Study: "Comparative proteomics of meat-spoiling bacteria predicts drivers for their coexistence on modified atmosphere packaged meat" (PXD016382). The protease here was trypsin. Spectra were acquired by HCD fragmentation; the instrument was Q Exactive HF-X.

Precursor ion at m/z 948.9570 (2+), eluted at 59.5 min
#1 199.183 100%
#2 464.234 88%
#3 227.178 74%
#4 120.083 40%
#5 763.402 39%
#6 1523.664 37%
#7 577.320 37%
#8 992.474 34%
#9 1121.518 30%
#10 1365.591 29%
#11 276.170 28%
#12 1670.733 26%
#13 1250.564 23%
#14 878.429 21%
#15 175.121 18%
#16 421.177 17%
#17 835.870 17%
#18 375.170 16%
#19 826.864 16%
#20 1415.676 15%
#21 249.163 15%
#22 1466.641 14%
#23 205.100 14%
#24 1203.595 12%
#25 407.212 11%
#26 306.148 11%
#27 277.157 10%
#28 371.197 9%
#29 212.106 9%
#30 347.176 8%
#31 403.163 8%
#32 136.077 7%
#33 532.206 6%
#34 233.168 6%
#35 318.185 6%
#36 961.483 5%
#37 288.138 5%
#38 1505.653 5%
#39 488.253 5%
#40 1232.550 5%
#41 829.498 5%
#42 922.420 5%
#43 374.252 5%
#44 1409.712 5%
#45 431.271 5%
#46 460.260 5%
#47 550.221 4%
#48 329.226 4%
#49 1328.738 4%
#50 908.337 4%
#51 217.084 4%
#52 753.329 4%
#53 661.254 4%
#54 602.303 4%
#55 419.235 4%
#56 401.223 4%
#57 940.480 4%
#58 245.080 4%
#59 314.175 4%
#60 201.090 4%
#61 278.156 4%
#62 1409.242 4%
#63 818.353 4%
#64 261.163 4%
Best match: LIFGTDEENDWLGMTR
P(correct): 99%
PTMs: none
Formula: C83H125N21O28S
Calculated monoisotopic mass: 1895.8724 Da
Explained intensity: 82%
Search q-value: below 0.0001
Order not fixed by the main ion series: none
Fragment ions: 120.08 is immonium F; 175.12 is y1; 199.18 is a2; 205.10 is int FG; 217.08 is int TD; 227.18 is b2; 233.17 is int IF-CO; 245.08 is int DE; 261.16 is int IF; 276.17 is y2; 288.14 is int FGT-H2O; 306.15 is int FGT; 318.19 is int IFG; 374.25 is b3; 407.21 is y3; 419.24 is int IFGT; 421.18 is int FGTD; 431.27 is b4; 464.23 is y4; 577.32 is y5; 753.33 is y13-H2O^2; 763.40 is y6; 826.86 is y14-H2O^2; 835.87 is y14^2; 878.43 is y7; 992.47 is y8; 1121.52 is y9; 1232.55 is y10-H2O; 1250.56 is y10; 1365.59 is y11; 1415.68 is b12-H2O; 1466.64 is y12; 1505.65 is y13-H2O; 1523.66 is y13; 1670.73 is y14